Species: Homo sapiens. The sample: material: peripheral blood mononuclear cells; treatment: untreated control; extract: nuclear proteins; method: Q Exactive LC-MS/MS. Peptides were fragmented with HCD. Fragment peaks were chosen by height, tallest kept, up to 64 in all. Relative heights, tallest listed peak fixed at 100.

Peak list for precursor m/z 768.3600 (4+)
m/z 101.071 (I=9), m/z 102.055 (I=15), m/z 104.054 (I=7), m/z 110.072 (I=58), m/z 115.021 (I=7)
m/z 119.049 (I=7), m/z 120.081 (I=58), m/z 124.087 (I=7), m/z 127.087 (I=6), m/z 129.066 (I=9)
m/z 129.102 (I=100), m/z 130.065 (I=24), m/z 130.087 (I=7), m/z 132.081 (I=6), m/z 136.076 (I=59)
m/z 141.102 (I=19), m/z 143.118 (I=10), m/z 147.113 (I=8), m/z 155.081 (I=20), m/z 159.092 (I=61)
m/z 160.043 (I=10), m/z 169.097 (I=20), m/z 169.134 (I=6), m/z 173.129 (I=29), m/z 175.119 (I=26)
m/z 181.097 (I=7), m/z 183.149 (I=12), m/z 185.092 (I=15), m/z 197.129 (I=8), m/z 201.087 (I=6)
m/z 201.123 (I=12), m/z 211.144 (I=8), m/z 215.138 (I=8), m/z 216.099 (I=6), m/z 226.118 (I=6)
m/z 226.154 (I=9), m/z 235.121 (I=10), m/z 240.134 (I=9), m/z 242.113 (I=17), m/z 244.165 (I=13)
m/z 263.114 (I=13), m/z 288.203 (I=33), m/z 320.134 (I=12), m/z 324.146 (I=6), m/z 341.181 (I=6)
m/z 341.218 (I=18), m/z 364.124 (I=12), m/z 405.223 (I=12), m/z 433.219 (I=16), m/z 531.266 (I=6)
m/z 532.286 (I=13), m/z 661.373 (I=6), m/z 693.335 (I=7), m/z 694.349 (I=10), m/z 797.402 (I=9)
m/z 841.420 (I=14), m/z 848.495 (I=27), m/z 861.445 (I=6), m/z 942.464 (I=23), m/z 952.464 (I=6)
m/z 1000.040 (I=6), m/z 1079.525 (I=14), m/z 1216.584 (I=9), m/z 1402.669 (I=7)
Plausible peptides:
- EHGIVTNWDDMEKIWHHTFYNELR, probability 90%
Theoretical neutral mass: 3069.4192 Da; Cleavages seen: 9 of 23; Residues the ladder does not order: E1-D10, M11-I14, Y20-E22
Peak annotations: 102.06 a1, 104.05 Imm-M, 110.07 Imm-H, 120.08 Imm-F, 136.08 Imm-Y, 159.09 Imm-W, 173.13 int VT-CO, 175.12 y1, 201.12 int VT, 216.10 int TN, 288.20 y2, 324.15 int WH, 531.27 y8-H2O(2+), 694.35 y5, 841.42 y6, 942.46 y7, 952.46 y14(2+), 1079.53 y8, 1216.58 y9, 1402.67 y10